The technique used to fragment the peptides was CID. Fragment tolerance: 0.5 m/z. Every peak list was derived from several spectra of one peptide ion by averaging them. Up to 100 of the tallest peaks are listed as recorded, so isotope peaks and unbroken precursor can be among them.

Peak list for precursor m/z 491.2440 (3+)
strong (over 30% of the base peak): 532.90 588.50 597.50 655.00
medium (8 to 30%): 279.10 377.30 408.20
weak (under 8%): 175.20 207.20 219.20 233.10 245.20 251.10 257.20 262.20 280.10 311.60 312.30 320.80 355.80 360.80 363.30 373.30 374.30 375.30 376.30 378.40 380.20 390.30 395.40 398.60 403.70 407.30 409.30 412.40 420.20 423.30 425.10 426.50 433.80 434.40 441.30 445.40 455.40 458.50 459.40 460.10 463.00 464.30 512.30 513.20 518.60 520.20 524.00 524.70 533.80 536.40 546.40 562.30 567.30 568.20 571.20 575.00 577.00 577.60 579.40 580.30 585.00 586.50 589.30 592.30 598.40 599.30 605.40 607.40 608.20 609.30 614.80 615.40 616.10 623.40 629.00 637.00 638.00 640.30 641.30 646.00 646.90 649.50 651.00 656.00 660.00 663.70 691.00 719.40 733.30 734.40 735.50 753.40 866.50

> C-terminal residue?
Arginine (R)

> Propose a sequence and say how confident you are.
* YDEPTLIQHAER (confident, 99%)

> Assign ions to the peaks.
- 375.30: y3
- 512.30: y4
- 640.30: y5
- 753.40: y6
- 377.30: y6(2+)
- 433.80: y7(2+)
- 532.90: y9(2+)
- 597.50: y10(2+)
- 655.00: y11(2+)
- 279.10: b2
- 408.20: b3
- 588.50: y10-H2O(2+)
- 251.10: a2
- 380.20: a3
- 376.30: y3+i
- 409.30: b3+i
- 513.20: y4+i
- 641.30: y5+i